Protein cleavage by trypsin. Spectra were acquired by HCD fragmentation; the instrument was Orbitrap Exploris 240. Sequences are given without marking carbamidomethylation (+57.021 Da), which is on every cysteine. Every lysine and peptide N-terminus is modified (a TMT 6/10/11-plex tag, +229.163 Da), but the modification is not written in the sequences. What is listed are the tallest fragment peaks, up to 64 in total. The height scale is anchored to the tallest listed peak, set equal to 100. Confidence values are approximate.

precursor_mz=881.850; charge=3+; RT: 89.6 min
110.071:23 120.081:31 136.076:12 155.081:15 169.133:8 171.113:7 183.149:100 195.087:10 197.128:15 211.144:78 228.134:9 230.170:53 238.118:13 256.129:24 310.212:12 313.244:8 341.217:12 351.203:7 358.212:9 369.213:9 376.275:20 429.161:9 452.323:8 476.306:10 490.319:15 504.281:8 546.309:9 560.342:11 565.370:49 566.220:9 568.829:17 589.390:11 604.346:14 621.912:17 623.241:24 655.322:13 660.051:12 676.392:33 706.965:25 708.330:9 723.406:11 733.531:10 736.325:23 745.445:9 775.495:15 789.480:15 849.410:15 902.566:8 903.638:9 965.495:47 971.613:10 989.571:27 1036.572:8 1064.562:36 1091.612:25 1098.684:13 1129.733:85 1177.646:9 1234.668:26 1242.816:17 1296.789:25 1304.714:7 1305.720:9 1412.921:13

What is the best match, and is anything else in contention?
VFLSCEVIGIPTPVLIWNK [0.99]

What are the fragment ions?
m/z 230.170: cleaved tag
m/z 965.495: b6
m/z 1064.562: b7
m/z 676.392: y3
m/z 120.081: imm(F)
m/z 1234.668: b9
m/z 1296.789: y9
m/z 376.275: y1
m/z 789.480: y4
m/z 490.319: y2
m/z 1098.684: y7
m/z 310.212: PVL internal
m/z 589.390: b3
m/z 476.306: b2
m/z 1177.646: b8
m/z 369.213: GIPT internal
m/z 1036.572: a7
m/z 902.566: y5

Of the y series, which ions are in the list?
y1, y2, y3, y4, y5, y7 and y9.